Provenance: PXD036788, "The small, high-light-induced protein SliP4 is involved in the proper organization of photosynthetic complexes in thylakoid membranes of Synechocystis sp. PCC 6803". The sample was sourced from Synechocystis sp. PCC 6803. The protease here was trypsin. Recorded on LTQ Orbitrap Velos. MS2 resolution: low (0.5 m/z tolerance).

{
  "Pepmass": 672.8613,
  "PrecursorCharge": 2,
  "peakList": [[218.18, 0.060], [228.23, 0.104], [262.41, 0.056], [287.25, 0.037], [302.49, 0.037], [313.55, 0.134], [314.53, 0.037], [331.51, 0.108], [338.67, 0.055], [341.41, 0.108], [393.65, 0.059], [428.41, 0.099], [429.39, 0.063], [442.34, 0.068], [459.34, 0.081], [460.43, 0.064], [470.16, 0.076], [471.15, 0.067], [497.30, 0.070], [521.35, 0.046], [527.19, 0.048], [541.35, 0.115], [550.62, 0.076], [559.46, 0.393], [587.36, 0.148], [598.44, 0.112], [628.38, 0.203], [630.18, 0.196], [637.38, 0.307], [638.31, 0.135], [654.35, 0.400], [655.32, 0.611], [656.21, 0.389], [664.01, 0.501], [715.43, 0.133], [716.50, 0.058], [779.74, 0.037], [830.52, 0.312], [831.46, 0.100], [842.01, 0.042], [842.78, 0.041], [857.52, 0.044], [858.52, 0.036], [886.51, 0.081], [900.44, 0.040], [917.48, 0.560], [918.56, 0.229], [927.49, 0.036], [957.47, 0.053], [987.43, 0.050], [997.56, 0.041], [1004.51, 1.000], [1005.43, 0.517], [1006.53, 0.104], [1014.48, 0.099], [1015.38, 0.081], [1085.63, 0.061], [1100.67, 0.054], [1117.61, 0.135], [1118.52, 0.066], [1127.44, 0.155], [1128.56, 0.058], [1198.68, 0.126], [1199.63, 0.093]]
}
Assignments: 218.18 (y2 +AK); 331.51 (y3 +L); 459.34 (y4 +Q); 587.36 (y5 +Q); 715.43 (y6 +Q); 830.52 (y7 +D); 917.48 (y8 +S); 1004.51 (y9 +S); 1117.61 (y10 +I); 559.46 (y10^2); 637.38 (y12^2 +GV); 228.23 (b3 +AGV); 341.41 (b4 +I); 428.41 (b5 +S); 630.18 (b7 +SD); 886.51 (b9 +QQ); 1014.48 (b10 +Q); 1127.44 (b11 +L); 1198.68 (b12 +A); 442.34 (y4-NH3); 900.44 (y8-NH3); 987.43 (y9-NH3); 1100.67 (y10-NH3); 628.38 (y12-H2O^2); 497.30 (b6-H2O); 997.56 (b10-NH3); 664.01 (p-H2O^2); 716.50 (y6 13C); 831.46 (y7 13C); 918.56 (y8 13C); 1005.43 (y9 13C); 1015.38 (b10 13C); 1118.52 (y10 13C); 1128.56 (b11 13C); 1199.63 (b12 13C)
Call: AGVISSDQQQLAK
Confidence in the match: confident, 99%
Chemical formula: C56H97N17O21; Theoretical neutral mass: 1343.7045 Da; Matched intensity: 68%; Bonds covered: 11 of 12; Species: Synechocystis sp.